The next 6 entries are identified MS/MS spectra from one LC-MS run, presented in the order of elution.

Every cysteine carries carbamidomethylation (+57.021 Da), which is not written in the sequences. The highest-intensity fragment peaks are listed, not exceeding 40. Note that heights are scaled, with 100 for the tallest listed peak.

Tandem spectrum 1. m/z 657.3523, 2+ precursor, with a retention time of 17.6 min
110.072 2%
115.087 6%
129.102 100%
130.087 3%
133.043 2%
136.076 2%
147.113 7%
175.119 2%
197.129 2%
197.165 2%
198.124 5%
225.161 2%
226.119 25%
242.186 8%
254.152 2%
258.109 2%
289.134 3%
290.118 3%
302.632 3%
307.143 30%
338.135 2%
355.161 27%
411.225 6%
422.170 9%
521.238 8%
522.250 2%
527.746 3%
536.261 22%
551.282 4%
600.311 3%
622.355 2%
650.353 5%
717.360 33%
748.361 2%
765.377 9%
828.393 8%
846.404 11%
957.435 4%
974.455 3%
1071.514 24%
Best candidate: LKPQEPVVDCK at M+1
ID confidence: 0.99
Matched intensity: 91%; Order taken from the database: P6-V7
Peak labels: y(1)-H2O at 129.10, y(1)-NH3 at 130.09, imm C(cam) at 133.04, y(1) at 147.11, internal PV at 197.13, internal PQ-CO at 198.12, b(2)-NH3 at 225.16, internal PQ at 226.12, b(2) at 242.19, internal QE at 258.11, y(2)-H2O at 289.13, y(2)-NH3 at 290.12, y(2) at 307.14, internal PQE at 355.16, internal PVVD at 411.23, y(3) at 422.17, y(4) at 521.24, y(9)-NH3^2+ at 527.75, y(9)^2+ at 536.26, internal PQEPV at 551.28, y(10)^2+ at 600.31, internal PQEPVV at 650.35, y(6) at 717.36, y(7)-H2O at 828.39, y(7) at 846.40, y(8)-NH3 at 957.44, y(8) at 974.46, y(9) at 1071.51

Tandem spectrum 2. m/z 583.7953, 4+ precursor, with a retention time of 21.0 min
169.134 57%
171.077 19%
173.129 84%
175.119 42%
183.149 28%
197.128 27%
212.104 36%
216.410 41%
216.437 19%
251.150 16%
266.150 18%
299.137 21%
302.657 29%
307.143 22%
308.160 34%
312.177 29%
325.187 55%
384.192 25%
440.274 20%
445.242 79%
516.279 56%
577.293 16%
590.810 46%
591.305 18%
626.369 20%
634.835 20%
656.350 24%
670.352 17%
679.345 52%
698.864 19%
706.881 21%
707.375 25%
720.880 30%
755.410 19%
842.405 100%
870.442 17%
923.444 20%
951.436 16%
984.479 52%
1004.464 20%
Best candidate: TVHIHTEGEFPVNDESVKHR at M+1
ID confidence: 0.90
Matched intensity: 27%; Taxon: Echinococcus multilocularis; Order taken from the database: T1-E9, P11-V12, S16-V17
Peak labels: a(2) at 173.13, y(1) at 175.12, y(2) at 312.18, y(3) at 440.27, y(10)^2+ at 590.81, y(5) at 626.37, y(6) at 755.41, y(7) at 870.44, y(8) at 984.48, b(9) at 1004.46

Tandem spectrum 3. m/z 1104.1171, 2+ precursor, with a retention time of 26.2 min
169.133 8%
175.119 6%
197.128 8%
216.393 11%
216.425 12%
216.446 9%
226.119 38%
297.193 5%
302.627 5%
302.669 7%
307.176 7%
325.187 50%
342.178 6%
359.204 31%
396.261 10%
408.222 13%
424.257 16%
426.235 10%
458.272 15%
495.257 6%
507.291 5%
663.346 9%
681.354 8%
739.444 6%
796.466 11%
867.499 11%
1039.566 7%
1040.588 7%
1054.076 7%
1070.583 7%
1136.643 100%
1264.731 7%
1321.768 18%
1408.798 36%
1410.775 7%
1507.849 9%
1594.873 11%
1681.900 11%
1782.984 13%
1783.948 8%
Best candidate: VPQVTSSVSGKPATAGPAIVPSR at M+1
ID confidence: 0.99
Matched intensity: 85%; Taxon: Echinococcus multilocularis; Order taken from the database: P12-T14, P17-I19, P21-S22
Peak labels: a(2) at 169.13, y(1) at 175.12, b(2) at 197.13, internal PQ at 226.12, a(3) at 297.19, b(3)-H2O at 307.18, b(3) at 325.19, y(3)-NH3 at 342.18, y(3) at 359.20, a(4) at 396.26, b(4) at 424.26, internal PQVT at 426.24, y(4) at 458.27, internal PATAGP at 495.26, b(5)-H2O at 507.29, b(7)-H2O at 681.35, y(7) at 739.44, y(8) at 796.47, y(9) at 867.50, y(22)^2+ at 1054.08, b(11) at 1070.58, y(12) at 1136.64, y(13) at 1264.73, y(14) at 1321.77, y(15) at 1408.80, b(15) at 1410.78, y(16) at 1507.85, y(17) at 1594.87, y(18) at 1681.90, y(19) at 1782.98

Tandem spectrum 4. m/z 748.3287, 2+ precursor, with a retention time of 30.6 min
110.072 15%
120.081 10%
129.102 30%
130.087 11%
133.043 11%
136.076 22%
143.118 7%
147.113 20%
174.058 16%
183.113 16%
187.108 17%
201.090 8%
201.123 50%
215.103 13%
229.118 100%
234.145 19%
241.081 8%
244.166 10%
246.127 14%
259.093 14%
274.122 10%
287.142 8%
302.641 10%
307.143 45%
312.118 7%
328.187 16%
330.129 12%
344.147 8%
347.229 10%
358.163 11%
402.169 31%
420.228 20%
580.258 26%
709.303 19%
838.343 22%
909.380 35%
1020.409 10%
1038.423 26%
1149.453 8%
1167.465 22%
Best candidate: LDVEEAEECLCK at M+1
ID confidence: 0.99
Matched intensity: 76%; Taxon: Echinococcus multilocularis; Order taken from the database: L1-D2
Peak labels: y(1)-H2O at 129.10, y(1)-NH3 at 130.09, imm C(cam) at 133.04, y(1) at 147.11, internal DV-CO at 187.11, a(2) at 201.12, internal DV at 215.10, b(2) at 229.12, internal EE-H2O at 241.08, internal CL-CO at 246.13, internal EE at 259.09, internal CL at 274.12, y(2) at 307.14, internal EEA-H2O at 312.12, b(3) at 328.19, internal EEA at 330.13, internal DVE at 344.15, internal VEE at 358.16, y(3) at 420.23, y(4) at 580.26, y(5) at 709.30, y(6) at 838.34, y(7) at 909.38, y(8)-H2O at 1020.41, y(8) at 1038.42, y(9)-H2O at 1149.45, y(9) at 1167.47

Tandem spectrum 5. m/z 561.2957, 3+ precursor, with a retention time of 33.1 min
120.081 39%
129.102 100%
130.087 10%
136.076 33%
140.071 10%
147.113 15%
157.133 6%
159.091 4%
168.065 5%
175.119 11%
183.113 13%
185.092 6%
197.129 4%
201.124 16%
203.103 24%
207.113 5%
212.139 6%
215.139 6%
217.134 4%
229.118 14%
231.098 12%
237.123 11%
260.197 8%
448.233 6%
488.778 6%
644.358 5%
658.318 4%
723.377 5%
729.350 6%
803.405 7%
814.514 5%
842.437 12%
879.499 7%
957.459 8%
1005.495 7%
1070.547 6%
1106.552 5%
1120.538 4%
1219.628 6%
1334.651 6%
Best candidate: TETYDEKEIQAILK at M+1
ID confidence: 0.85
Runners-up: something unlisted (0.15)
Matched intensity: 44%; Taxon: Echinococcus multilocularis; Order taken from the database: T1-E2, T3-K7, E8-I12
Peak labels: y(1)-H2O at 129.10, y(1)-NH3 at 130.09, imm Y at 136.08, y(1) at 147.11, a(2) at 203.10, b(2) at 231.10, y(2) at 260.20, y(7) at 814.51

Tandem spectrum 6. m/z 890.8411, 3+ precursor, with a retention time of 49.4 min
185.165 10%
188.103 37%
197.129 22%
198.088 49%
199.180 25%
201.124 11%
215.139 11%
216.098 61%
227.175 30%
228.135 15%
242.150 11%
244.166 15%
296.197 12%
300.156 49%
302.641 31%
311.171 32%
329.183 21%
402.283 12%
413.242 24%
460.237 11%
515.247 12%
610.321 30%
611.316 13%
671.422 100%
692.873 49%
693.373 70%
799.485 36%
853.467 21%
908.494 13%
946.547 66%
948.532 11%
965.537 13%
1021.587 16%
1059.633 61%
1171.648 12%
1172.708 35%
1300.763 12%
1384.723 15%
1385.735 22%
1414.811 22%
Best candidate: NTIGEILLNSSLNQLLFQPTAVKR at M+1
ID confidence: 0.98
Matched intensity: 72%; Taxon: Echinococcus multilocularis; Order taken from the database: N1-T2, G4-E5, L7-L12, P19-A21, V22-R24
Peak labels: a(2) at 188.10, internal TI-H2O at 197.13, b(2)-H2O at 198.09, internal IL-CO at 199.18, internal SL at 201.12, internal TI at 215.14, b(2) at 216.10, internal IL at 227.18, internal LN at 228.14, internal QL at 242.15, internal IGE at 300.16, b(3)-H2O at 311.17, b(3) at 329.18, y(3) at 402.28, internal IGEI at 413.24, b(5) at 515.25, b(6)-H2O at 610.32, y(6) at 671.42, y(7) at 799.49, y(8) at 946.55, y(18)^2+ at 1021.59, y(9) at 1059.63, y(10) at 1172.71, y(11) at 1300.76, y(12) at 1414.81

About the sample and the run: Source organism: Echinococcus multilocularis. Experimental condition: material: metacestode vesicle tissue; method: nanoLC C18, Q Exactive, data-dependent label-free. Digestion: trypsin. Fragmentation was done with HCD.